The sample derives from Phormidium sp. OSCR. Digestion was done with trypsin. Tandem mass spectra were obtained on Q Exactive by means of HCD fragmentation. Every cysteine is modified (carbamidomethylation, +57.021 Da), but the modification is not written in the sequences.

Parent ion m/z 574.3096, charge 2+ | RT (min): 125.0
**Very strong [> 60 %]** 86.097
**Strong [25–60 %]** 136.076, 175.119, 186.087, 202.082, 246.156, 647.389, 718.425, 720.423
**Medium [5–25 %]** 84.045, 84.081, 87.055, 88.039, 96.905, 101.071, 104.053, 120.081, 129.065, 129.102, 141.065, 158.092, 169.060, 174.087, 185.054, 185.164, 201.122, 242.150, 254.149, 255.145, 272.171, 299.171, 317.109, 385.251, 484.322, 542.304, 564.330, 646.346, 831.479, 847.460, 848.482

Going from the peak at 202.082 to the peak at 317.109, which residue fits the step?
The residue mass of aspartate (D) is 115.027, which matches the gap of 115.027.

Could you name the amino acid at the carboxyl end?
Arginine (R).

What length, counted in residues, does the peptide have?
Residue count: 10.

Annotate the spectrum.
y1 175.119, y2 272.171, y3 385.251, y4 484.322, y5 647.389, y6 718.425, b2 202.082, b3 317.109, y1-NH3 158.092, y2-NH3 255.145, b2-NH3 185.054, a1 87.055, a2 174.087, imm. L/I 86.097, imm. D 88.039, imm. Y 136.076

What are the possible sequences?
NSDLAYVLPR
Conf.: near certain, 99%

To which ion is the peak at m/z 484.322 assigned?
Ion: y4. m/z: 484.322. Corresponds to the last 4 residues (VLPR), charge 1+.